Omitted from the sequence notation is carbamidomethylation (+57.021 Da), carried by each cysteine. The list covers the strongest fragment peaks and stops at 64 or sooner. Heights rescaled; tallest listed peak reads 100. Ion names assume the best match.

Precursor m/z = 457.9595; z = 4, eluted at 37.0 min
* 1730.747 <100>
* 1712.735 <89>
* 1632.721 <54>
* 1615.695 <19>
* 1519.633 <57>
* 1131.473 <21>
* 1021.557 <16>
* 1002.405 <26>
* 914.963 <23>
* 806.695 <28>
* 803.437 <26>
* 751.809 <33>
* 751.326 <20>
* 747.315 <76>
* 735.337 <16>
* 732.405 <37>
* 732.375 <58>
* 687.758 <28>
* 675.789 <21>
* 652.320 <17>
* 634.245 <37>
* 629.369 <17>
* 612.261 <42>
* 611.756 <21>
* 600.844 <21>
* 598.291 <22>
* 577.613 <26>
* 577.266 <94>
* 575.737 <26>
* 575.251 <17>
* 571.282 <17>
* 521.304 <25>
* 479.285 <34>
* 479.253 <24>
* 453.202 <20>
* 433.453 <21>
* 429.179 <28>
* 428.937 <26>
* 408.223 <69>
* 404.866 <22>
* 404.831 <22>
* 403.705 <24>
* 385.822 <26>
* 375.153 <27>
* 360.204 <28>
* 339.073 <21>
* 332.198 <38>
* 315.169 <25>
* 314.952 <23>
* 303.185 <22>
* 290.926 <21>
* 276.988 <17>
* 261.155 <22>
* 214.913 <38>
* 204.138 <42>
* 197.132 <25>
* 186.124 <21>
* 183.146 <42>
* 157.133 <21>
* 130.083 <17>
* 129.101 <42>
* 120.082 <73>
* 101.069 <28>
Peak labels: 204.138 y2 +GK, 332.198 y3 +Q, 479.253 y4 +F, 1002.405 y8, 575.251 y9++ +F, 1519.633 y12 +QQN, 1632.721 y13 +L, 197.132 b2 +VP, 186.124 y2-H2O, 315.169 y3-NH3, 1131.473 y9-H2O, 751.326 y12-H2O++, 751.809 y12-NH3++, 1615.695 y13-NH3, 1712.735 y14-NH3, 120.082 Imm-F
ID: VPLQQNFQDNQFQGK with a calcium ion in place of two protons (+37.947 Da); the site is not settled (prob. 0.40)

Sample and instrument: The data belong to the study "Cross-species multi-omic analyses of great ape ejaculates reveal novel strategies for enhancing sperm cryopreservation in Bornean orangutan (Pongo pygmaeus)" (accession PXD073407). Species in the dataset: Pan troglodytes and Pongo pygmaeus. Sample details: material: seminal plasma. Cleavage enzyme: trypsin. Recorded on Orbitrap Fusion.